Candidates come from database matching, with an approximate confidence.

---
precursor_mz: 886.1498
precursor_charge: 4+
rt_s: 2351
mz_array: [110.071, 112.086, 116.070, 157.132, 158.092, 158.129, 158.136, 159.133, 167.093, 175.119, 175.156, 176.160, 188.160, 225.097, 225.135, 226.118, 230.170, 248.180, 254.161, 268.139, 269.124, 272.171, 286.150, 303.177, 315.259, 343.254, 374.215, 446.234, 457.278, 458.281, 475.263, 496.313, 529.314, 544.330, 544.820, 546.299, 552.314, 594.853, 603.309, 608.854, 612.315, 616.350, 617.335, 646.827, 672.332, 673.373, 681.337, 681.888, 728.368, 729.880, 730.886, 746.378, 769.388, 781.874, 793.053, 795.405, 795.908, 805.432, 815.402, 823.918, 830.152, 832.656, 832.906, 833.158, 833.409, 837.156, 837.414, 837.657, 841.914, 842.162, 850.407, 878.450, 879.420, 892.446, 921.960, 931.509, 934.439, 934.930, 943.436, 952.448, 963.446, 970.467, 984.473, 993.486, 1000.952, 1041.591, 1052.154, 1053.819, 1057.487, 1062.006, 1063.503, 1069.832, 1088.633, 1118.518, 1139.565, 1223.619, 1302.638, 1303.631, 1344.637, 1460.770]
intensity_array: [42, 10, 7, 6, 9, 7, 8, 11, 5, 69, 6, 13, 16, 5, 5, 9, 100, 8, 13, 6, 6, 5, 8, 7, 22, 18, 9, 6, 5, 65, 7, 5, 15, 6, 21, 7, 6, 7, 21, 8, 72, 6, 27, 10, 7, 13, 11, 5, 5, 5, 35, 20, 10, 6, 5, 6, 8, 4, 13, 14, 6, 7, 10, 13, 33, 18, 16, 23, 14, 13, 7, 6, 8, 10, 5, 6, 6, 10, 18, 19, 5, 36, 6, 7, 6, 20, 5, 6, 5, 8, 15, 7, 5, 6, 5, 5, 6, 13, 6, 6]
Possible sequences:
* [+229.1629]-IDASK[+229.1629]NEEDEGHSNS[+79.9663]S[+79.9663]PRHSEAATAQR	70%
* [+229.1629]-IDASK[+229.1629]NEEDEGHS[+79.9663]NSS[+79.9663]PRHSEAATAQR	30%
Positional isomers that this scan does not fully resolve.
Identified fragments, assuming the first: 110.07 (imm(H)), 112.09 (imm(R-NH3)), 158.09 (y1-NH3), 175.12 (y1), 225.10 (internal HS), 230.17 (whole tag), 254.16 (internal PR), 286.15 (y2-NH3), 303.18 (y2), 315.26 (a1), 343.25 (b1), 374.22 (y3), 458.28 (b2), 475.26 (y4), 529.31 (b3), 544.33 (b6 2+), 546.30 (y5), 603.31 (y11-H2O 2+), 608.85 (b7 2+), 612.32 (y11 2+), 616.35 (b4), 617.34 (y6), 646.83 (y12-H3PO4 2+), 673.37 (b8 2+), 728.37 (y7-H2O), 730.89 (b9 2+), 746.38 (y7), 795.41 (b10 2+), 795.91 (b10 2+ 13C), 815.40 (y8-H2O), 823.92 (b11 2+), 833.41 (y8), 892.45 (b12 2+), 970.47 (y9), 984.47 (b14-NH3 2+), 1223.62 (y11), 1460.77 (b9)

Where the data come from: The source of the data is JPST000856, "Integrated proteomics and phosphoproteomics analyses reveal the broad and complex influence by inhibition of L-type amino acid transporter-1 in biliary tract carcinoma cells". The sample is from Homo sapiens. Recorded for this sample: strain: KKU-100; material: biliary tract cancer cells; extract: IMAC phosphopeptide enrichment. For digestion, trypsin was used. Data were collected on Q Exactive.